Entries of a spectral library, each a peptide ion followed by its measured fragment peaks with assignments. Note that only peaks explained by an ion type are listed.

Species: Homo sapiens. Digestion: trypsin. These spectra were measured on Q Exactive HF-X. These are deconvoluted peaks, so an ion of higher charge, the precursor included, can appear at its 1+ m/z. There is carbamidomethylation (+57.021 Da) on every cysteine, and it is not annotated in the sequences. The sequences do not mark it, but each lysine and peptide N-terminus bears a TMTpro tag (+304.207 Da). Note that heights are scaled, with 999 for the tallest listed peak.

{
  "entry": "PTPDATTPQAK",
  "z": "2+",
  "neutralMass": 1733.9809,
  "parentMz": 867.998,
  "m_z": [305.2143,451.3203,475.3211,503.3158,522.3583,715.3969,747.4700,786.4326,848.5125,887.4770,988.5293],
  "h": [558,838,118,459,211,382,999,98,94,134,92],
  "ion": ["intact tag","y1","a2","b2","y2","b4","y4","b5","y5","b6","b7"]
}
Posterior probability: 0.99

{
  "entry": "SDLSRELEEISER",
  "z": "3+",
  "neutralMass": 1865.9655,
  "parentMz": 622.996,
  "m_z": [112.0874,158.0925,175.1191,374.1671,391.1939,504.2778,507.2743,620.3583,633.3201,762.3638,875.4479,1004.4900,1335.7097,1363.7046],
  "h": [149,193,999,121,175,245,676,102,230,100,264,278,107,279],
  "ion": ["Imm-R-NH3","y1-NH3","y1","y3-NH3","y3","y4","b2","b3","y5","y6","y7","y8","a9","b9"]
}
Posterior probability: 0.99